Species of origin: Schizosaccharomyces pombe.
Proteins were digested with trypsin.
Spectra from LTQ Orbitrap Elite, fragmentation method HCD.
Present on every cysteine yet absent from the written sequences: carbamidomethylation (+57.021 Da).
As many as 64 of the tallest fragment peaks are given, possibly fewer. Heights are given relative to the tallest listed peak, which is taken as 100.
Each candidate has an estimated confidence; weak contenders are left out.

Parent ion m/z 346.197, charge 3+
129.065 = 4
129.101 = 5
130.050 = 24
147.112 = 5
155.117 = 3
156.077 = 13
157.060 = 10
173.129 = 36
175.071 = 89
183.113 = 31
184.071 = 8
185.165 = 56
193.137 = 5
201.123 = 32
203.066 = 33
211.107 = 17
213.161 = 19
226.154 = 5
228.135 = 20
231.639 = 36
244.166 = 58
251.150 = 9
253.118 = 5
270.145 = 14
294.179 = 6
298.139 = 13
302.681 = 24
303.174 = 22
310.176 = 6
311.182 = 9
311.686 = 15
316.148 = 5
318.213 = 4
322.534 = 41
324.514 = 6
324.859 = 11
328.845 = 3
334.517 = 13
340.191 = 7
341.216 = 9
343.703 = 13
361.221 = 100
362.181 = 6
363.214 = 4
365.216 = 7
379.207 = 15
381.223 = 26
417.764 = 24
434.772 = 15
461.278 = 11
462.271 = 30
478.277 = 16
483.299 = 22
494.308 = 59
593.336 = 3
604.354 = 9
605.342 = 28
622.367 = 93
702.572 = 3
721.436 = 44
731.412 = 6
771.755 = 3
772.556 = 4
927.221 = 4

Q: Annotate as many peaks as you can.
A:
147.112  y1
244.166  y2
381.223  y3
494.308  y4
622.367  y5
311.686  y5++
721.436  y6
361.221  y6++
417.764  y7++
461.278  y8++
203.066  b2
316.148  b3
129.101  y1-H2O
226.154  y2-H2O
363.214  y3-H2O
605.342  y5-NH3
303.174  y5-NH3++
298.139  b3-H2O
175.071  a2
340.191  parent-H2O+++
173.129  internal SL-CO
183.113  internal SL-H2O
185.165  internal LV-CO
201.123  internal SL
213.161  internal LV
228.135  internal VQ
251.150  internal IH
341.216  internal LVQ
379.207  internal QIH
478.277  internal VQIH

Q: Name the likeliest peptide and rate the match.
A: DSLVQIHPK [99%]